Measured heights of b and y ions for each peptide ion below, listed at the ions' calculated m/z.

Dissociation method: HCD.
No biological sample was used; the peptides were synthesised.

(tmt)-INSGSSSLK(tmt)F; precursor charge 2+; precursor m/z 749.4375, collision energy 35
[166.086,5] (y1)
[343.254,100] (b1)
[457.297,58] (b2)
[523.344,73] (y2)
[544.329,29] (b3)
[601.351,20] (b4)
[636.428,22] (y3)
[666.898,95] (b9^2)
[688.383,25] (b5)
[723.460,25] (y4)
[775.415,24] (b6)
[810.492,19] (y5)
[862.447,36] (b7)
[897.524,13] (y6)
[954.546,26] (y7)
[975.531,32] (b8)
[1041.578,27] (y8)
[1155.621,55] (y9)

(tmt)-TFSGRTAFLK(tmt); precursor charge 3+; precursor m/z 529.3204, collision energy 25
[376.276,100] (y1)
[389.724,100] (b5^2)
[489.360,100] (y2)
[636.428,67] (y3)
[808.513,67] (y5)

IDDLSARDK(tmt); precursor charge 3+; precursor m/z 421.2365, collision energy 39
[229.118,10] (b2)
[324.206,3] (y3^2)
[344.145,7] (b3)
[359.724,5] (y4^2)
[376.276,20] (y1)
[403.240,18] (y5^2)
[459.782,87] (y6^2)
[491.303,16] (y2)
[517.296,62] (y7^2)
[574.809,100] (y8^2)
[805.473,1] (y5)

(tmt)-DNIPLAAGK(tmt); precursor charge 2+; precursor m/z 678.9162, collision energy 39
[345.197,35] (b1)
[376.276,13] (y1)
[393.258,2] (y6^2)
[433.297,30] (y2)
[459.240,100] (b2)
[504.334,26] (y3)
[572.324,56] (b3)
[575.371,24] (y4)
[669.377,6] (b4)
[688.456,7] (y5)
[782.461,8] (b5)
[785.508,78] (y6)
[853.498,7] (b6)
[898.592,4] (y7)
[924.535,4] (b7)
[981.557,1] (b8)
[1012.635,4] (y8)

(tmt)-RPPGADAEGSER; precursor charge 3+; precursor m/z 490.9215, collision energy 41
[175.119,69] (y1)
[304.162,5] (y2)
[412.235,100] (b6^2)
[447.753,7] (b7^2)
[448.215,48] (y4)
[494.720,6] (y10^2)
[512.275,26] (b8^2)
[540.785,39] (b9^2)
[543.247,5] (y11^2)
[577.258,24] (y5)
[584.301,13] (b10^2)
[648.295,51] (y6)
[648.823,5] (b11^2)
[763.322,21] (y7)
[823.462,12] (b6)
[891.380,13] (y9)
[988.433,5] (y10)
[1085.486,11] (y11)

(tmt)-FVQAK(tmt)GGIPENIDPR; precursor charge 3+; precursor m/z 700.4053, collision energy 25
[272.172,68] (y2)
[630.397,5] (b8^2)
[743.445,2] (b10^2)
[840.421,1] (y7)
[857.009,1] (b12^2)
[914.522,100] (b13^2)
[1259.788,2] (b8)

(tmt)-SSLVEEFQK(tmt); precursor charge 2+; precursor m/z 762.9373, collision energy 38
[317.202,55] (b1)
[376.276,81] (y1)
[404.234,86] (b2)
[504.334,46] (y2)
[517.318,100] (b3)
[616.387,64] (b4)
[651.403,46] (y3)
[745.429,54] (b5)
[780.445,31] (y4)
[874.472,49] (b6)
[909.488,35] (y5)
[1008.556,18] (y6)
[1021.540,16] (b7)
[1121.640,9] (y7)
[1149.599,9] (b8)
[1208.672,9] (y8)

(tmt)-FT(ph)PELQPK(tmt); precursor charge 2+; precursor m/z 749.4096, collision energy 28
[376.276,4] (y1)
[377.239,10] (b1)
[473.328,42] (y2)
[558.253,40] (b2)
[601.387,5] (y3)
[714.471,8] (y4)
[784.348,2] (b4)
[843.514,1] (y5)
[897.432,3] (b5)
[940.567,100] (y6)
[1025.491,5] (b6)

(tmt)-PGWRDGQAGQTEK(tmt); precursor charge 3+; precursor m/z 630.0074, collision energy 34
[303.687,5] (y3^2)
[363.716,10] (b4^2)
[376.276,100] (y1)
[384.244,12] (b2)
[421.230,81] (b5^2)
[449.740,12] (b6^2)
[505.318,45] (y2)
[513.770,17] (b7^2)
[549.288,17] (b8^2)
[570.324,24] (b3)
[577.799,7] (b9^2)
[606.366,93] (y3)
[641.828,21] (b10^2)
[659.849,5] (y10^2)
[692.352,10] (b11^2)
[734.425,12] (y4)
[752.889,7] (y11^2)
[756.873,17] (b12^2)
[781.400,10] (y12^2)
[791.446,38] (y5)
[841.452,7] (b5)
[862.483,17] (y6)
[1047.563,14] (y8)